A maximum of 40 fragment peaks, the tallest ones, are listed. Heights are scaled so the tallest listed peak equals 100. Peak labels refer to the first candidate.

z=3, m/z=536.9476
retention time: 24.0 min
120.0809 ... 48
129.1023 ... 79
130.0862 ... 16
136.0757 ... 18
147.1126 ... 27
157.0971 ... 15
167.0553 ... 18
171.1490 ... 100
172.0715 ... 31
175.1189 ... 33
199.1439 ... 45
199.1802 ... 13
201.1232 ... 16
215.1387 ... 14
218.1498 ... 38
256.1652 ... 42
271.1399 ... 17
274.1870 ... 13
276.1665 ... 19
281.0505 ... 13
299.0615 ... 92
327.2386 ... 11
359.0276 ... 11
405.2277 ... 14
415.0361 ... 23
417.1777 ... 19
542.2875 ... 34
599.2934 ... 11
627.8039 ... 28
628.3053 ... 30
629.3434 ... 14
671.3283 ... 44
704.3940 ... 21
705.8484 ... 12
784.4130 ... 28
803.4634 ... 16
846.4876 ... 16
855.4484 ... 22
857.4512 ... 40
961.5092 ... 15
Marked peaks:
| m/z | ion |
|---|---|
| 171.1490 | a2 |
| 199.1439 | b2 |
| 671.3283 | y5 |
| 256.1652 | b3 |
| 542.2875 | y4 |
| 175.1189 | y1 |
| 172.0715 | int(GGG) |
| 628.3053 | y13(2+) iso1 |
| 627.8039 | y13(2+) |
| 784.4130 | y6 |
| 855.4484 | y7 |
| 271.1399 | int(GVGG) |
| 405.2277 | y3 |
| 274.1870 | y2 |
| 705.8484 | y15(2+) |
| 599.2934 | y12(2+) |
Top candidate: VVGVGGGGGNAIEHMVR [very high, 99%]
Molecular formula: C67H113N23O21S
Theoretical neutral mass: 1607.8202 Da
Precursor error: +0.5 ppm
Matched intensity: 45%
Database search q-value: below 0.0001
Protein match: Cell division protein FtsZ (ftsZ, B6ELH1)
Position in protein: 16-32

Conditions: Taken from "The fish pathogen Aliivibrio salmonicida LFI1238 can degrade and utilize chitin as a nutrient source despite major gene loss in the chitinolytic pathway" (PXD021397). organism=Aliivibrio salmonicida LFI1238. Sample details: strain: LFI1238; medium: minimal medium with 1% beta-chitin as sole carbon source; time: mid-exponential phase. Protease used: trypsin. MS2 spectra: HCD, acquired on Q Exactive.